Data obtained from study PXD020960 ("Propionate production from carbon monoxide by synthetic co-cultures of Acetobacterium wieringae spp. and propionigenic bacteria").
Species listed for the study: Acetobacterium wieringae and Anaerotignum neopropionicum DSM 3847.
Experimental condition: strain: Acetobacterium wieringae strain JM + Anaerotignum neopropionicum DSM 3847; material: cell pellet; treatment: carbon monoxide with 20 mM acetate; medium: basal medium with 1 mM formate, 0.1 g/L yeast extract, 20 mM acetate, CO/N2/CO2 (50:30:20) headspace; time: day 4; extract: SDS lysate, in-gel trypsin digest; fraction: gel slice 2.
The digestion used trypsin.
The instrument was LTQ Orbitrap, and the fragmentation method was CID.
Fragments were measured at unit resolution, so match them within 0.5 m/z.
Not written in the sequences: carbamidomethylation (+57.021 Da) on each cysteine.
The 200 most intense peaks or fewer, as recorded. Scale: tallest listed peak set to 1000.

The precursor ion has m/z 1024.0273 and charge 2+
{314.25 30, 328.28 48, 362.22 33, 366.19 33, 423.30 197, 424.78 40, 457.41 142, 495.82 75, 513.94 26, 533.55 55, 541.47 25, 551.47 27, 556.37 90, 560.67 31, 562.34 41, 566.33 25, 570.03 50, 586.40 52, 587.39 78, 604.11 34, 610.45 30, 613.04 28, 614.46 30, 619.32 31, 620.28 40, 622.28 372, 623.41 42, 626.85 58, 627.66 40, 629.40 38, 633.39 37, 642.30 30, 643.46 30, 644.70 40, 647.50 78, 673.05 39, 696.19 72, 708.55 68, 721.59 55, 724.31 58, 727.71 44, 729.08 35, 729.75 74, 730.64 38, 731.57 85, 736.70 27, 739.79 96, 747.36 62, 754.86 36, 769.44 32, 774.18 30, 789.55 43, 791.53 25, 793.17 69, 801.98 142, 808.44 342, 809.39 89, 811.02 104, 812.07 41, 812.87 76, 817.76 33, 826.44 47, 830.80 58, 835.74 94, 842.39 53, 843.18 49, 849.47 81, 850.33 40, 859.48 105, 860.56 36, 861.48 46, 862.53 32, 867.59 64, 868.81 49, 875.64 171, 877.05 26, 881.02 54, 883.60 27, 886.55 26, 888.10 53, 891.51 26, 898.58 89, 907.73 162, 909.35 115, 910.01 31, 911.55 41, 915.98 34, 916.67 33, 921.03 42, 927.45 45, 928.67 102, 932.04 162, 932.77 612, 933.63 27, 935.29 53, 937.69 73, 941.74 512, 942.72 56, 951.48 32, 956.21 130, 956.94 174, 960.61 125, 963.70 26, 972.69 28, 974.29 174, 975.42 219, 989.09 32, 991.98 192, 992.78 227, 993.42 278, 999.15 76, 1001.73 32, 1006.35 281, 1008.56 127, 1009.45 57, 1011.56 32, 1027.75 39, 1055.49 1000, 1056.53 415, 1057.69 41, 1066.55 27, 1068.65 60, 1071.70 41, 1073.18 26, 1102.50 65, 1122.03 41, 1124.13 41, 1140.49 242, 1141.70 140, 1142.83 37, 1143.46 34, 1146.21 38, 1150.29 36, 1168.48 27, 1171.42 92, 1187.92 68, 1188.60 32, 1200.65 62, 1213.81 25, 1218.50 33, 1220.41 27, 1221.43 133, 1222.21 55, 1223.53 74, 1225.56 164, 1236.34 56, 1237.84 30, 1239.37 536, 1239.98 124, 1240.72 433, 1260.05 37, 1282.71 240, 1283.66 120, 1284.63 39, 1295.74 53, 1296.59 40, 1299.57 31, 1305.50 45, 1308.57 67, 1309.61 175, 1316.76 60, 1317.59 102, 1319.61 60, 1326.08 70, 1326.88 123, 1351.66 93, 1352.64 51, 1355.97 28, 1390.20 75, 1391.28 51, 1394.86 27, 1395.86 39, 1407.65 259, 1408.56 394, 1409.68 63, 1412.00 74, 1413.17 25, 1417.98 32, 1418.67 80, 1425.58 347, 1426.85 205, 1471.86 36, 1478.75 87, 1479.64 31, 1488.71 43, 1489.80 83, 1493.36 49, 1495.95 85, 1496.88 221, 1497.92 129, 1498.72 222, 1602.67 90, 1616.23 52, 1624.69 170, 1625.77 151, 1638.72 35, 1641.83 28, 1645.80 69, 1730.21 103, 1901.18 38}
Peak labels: 423.30 y3, 622.28 y5, 808.44 y7, 1351.66 y12, 1488.71 y13, 1602.67 y14, 801.98 y14 2+, 875.64 y15 2+, 932.04 y16 2+, 898.58 b8, 1140.49 b10, 1239.37 b11, 1326.88 b12, 1425.58 b13, 1496.88 b14, 1624.69 b15, 941.74 b17 2+, 1308.57 b12-H2O, 1309.61 b12-NH3, 1407.65 b13-H2O, 1478.75 b14-H2O, 623.41 y5 13C, 809.39 y7 13C, 1352.64 y12 13C, 1497.92 b14 13C, 1625.77 b15 13C
Suggested sequence: AILFNHDSEIVSVAQKEF
Estimated confidence: 0.99
Other contenders: none
PTMs: none | Matched intensity: 26% | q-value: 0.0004 | Termini: one end was not made by the enzyme